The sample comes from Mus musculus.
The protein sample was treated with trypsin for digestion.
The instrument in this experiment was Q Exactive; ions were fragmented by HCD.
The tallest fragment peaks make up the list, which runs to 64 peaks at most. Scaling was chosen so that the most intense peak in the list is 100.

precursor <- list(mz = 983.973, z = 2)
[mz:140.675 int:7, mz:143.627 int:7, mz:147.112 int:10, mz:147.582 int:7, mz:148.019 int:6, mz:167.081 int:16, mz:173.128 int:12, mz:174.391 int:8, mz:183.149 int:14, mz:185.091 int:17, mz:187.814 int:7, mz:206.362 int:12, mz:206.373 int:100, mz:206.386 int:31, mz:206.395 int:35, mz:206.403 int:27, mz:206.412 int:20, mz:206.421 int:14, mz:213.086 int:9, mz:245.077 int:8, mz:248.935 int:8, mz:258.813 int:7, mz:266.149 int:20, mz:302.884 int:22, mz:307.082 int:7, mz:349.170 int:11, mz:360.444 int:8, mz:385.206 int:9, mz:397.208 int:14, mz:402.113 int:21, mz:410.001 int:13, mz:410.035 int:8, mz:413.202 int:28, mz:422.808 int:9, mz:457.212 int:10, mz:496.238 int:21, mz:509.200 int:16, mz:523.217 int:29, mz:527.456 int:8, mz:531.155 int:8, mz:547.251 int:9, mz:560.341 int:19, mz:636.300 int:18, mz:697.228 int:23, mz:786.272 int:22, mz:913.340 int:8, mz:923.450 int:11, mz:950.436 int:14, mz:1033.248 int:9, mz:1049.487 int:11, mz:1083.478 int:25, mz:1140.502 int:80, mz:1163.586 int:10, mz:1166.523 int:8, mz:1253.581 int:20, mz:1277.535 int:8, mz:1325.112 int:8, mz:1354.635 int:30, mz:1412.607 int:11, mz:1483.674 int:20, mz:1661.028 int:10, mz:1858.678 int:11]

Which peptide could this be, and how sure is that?
1) SLPSVETLGC[Carbamidomethyl]TSVIC[Propionamide]SDK (prob. 90%)

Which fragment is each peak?
y1 (147.112); a2 (173.128); y3 (349.170); b4 (385.206); int(PSVE) (413.202); y4 (523.217); y5 (636.300); y8 (923.450); y9 (1083.478); y10 (1140.502); y11 (1253.581); y12 (1354.635); y13 (1483.674)

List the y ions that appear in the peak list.
y1, y3, y4, y5, y8, y9, y10, y11, y12 and y13.